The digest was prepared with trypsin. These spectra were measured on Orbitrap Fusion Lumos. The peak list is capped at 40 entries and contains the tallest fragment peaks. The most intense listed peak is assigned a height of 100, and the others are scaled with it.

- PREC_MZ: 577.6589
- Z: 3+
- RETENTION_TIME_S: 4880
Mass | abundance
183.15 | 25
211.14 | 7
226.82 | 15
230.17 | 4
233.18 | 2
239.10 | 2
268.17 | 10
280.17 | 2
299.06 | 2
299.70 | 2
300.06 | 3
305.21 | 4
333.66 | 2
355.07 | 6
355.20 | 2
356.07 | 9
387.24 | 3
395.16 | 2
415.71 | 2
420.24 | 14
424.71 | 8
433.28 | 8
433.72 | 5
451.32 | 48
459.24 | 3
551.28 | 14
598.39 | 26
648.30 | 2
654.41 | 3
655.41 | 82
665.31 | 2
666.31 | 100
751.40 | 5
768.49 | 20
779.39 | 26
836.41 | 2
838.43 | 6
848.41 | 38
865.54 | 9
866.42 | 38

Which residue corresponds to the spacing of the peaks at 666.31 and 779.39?
The residue matching the gap of 113.08 is leucine or isoleucine (L/I), residue mass 113.08.

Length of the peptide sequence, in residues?
Peptide length = 10 residues.

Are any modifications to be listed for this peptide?
Yes. To be listed: a TMTpro tag on the N-terminus and a TMTpro tag on K10.

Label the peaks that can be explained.
y1 +K(+304.21) (451.32), y2 +F (598.39), y2(2+) (299.70), y3 +G (655.41), y4 +L (768.49), y5 +P (865.54), y5(2+) (433.28), b1 +(+304.21)-D (420.24), b2 +M (551.28), b3 +D (666.31), b4 +I (779.39), b5 +S (866.42), b3-H2O (648.30), b5-H2O (848.41), a4 (751.40), a5 (838.43), internal PL-CO (183.15), internal PL (211.14), internal PLG (268.17), internal SPLG (355.20), cleaved tag (305.21)

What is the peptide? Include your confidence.
#1 (+304.21)-DMDISPLGFK(+304.21) | 0.99